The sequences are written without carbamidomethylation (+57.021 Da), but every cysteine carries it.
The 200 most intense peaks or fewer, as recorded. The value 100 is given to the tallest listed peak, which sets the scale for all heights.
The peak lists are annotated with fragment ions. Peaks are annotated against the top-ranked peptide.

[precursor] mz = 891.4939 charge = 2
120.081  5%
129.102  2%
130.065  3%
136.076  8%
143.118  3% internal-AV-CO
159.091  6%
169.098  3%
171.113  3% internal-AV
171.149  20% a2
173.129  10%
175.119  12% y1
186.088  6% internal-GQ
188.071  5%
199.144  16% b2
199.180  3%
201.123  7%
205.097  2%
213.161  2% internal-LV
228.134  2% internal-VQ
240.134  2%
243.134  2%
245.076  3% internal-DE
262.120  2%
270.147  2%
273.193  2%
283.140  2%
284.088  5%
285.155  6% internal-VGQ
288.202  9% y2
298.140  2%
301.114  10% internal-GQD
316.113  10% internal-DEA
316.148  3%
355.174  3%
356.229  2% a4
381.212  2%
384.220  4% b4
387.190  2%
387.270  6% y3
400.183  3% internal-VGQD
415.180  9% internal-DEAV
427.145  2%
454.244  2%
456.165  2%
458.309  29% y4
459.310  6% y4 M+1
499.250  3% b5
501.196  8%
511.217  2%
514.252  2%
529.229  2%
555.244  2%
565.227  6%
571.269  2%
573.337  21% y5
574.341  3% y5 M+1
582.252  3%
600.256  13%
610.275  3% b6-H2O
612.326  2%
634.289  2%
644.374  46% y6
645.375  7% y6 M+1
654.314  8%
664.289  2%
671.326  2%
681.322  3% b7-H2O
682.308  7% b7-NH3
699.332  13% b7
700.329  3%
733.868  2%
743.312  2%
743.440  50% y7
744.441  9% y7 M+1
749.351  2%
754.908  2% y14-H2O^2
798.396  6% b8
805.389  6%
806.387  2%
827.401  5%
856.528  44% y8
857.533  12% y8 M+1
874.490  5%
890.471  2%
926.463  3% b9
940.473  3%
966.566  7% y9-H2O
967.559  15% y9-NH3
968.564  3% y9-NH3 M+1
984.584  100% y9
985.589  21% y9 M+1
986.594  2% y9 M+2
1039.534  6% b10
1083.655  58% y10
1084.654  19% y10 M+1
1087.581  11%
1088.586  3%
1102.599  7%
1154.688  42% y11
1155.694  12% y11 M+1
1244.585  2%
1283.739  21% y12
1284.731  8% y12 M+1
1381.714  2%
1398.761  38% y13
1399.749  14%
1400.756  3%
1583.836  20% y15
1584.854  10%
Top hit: VVGQDEAVQLVADAVIR [99%]
Modified residues: none; Elemental formula: C77H132N22O26; Error: +2.8 ppm; Intensity explained: 77%; Bond coverage: 14 of 16; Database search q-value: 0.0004; Observed mass: 1780.973 Da; Order not shown by the fragments: G3-Q4

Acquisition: Proteins were subjected to digestion with trypsin. MS2 spectra: HCD, acquired on Q Exactive.